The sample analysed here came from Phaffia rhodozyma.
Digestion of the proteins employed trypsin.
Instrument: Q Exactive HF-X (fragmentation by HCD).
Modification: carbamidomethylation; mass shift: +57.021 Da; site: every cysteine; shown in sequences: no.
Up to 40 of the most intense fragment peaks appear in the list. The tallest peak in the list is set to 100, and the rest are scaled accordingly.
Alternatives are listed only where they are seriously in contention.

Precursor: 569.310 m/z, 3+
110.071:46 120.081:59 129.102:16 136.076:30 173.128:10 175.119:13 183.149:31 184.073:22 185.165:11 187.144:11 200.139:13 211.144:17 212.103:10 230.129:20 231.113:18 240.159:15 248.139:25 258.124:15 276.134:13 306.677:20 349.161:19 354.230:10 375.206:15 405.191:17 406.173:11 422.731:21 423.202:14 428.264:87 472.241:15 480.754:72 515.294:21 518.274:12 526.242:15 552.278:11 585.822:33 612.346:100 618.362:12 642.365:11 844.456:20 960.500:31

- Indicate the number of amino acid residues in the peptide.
  The peptide is 15 residues long.

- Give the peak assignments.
  imm. H 110.071; imm. F 120.081; y(1) 175.119; internal LP-CO 183.149; internal LP 211.144; internal PN 212.103; a(2) 248.139; b(2)-H2O 258.124; b(2) 276.134; y(6)^2 306.677; internal PNH 349.161; y(7)^2 375.206; b(3)-H2O 405.191; b(3)-NH3 406.173; b(3) 423.202; y(9)-NH3^2 472.241; y(9)^2 480.754; y(5) 515.294; b(4)-H2O 518.274; y(11)^2 585.822; y(6) 612.346; y(12)^2 642.365; y(9) 960.500

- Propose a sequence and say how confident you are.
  {"QFFLPLPNHPPTAAR": "99%"}

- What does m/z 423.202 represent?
  The annotation at m/z 423.202 is b(3), which stands for the first 3 residues (QFF), charge 1+.